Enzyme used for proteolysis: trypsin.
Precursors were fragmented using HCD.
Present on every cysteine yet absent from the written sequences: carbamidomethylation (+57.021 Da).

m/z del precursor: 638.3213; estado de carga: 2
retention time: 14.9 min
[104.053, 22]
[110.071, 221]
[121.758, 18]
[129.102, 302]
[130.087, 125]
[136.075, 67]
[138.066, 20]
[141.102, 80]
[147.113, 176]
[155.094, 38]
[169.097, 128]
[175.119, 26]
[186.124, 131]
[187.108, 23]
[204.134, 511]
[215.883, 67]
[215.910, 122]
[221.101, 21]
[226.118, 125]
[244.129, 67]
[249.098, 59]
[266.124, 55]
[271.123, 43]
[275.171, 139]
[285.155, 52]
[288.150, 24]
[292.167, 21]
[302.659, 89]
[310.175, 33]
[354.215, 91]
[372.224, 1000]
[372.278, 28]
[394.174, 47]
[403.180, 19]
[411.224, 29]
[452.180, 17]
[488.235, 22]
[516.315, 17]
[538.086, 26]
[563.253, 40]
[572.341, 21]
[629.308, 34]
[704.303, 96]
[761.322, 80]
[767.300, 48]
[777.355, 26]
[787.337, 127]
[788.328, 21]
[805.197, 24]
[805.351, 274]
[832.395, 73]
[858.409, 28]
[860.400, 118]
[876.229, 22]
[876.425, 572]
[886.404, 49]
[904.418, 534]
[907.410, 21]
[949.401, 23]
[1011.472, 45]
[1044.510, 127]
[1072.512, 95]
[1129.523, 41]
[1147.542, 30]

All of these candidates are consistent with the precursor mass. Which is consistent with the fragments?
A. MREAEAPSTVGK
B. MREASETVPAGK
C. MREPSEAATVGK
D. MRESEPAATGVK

The answer is B. Looking at matched b and y ions, we get 6 for A, 12 for B, 5 for C and 3 for D.

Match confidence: 0.99
Fragment annotation:
mz,ion
147.113,y1+
204.134,y2+
275.171,y3+
372.224,y4+
572.341,y6+
288.150,b2+
704.303,b6+
805.351,b7+
403.180,b7++
904.418,b8+
1072.512,b10+
1129.523,b11+
129.102,y1-H2O+
130.087,y1-NH3+
186.124,y2-H2O+
187.108,y2-NH3+
354.215,y4-H2O+
271.123,b2-NH3+
787.337,b7-H2O+
788.328,b7-NH3+
394.174,b7-H2O++
886.404,b8-H2O+
777.355,a7+
876.425,a8+
1044.510,a10+
141.102,int. PA-CO
169.097,int. PA
226.118,int. PAG
104.053,immonium M